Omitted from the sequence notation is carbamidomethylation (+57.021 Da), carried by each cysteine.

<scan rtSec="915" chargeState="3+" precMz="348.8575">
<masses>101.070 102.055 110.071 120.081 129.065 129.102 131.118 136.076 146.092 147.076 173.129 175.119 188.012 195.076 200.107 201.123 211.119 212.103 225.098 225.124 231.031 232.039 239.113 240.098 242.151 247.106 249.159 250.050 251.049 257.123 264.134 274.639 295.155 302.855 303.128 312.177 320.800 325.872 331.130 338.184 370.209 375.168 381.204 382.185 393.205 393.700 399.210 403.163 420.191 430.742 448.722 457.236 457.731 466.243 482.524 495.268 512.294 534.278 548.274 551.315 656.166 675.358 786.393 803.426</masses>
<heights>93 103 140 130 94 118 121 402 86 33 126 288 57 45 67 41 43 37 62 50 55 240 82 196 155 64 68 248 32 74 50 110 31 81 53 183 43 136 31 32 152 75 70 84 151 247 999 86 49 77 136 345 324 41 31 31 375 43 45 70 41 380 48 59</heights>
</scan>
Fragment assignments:
y1 +R: 175.119
y2 +H: 312.177
y3 +S: 399.210
y3²⁺: 200.107
y4 +I: 512.294
y5 +Y: 675.358
y5²⁺: 338.184
y6 +Q: 803.426
y7²⁺ +Q: 466.243
b2 +IQ: 242.151
b3 +Q: 370.209
y2-NH3: 295.155
y3-H2O: 381.204
y3-NH3: 382.185
y4-NH3: 495.268
y6-NH3: 786.393
y6-H2O²⁺: 393.205
y6-NH3²⁺: 393.700
y7-H2O²⁺: 457.236
y7-NH3²⁺: 457.731
b2-NH3: 225.124
int IS-CO: 173.129
int IS: 201.123
int SH: 225.098
int QQ: 257.123
int QQY: 420.191
imm Q: 101.070
imm H: 110.071
imm Y: 136.076
Candidate peptides:
1. IQQYISHR - 0.99
PTMs: none
Formula: C46H73N15O13
Cleavages seen: 7 of 7
Precursor neutral mass: 1043.551 Da

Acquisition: The sample was obtained from Homo sapiens. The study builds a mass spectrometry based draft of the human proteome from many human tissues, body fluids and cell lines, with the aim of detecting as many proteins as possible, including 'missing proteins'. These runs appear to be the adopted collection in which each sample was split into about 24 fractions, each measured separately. The digestion used trypsin. The spectra were recorded with HCD fragmentation.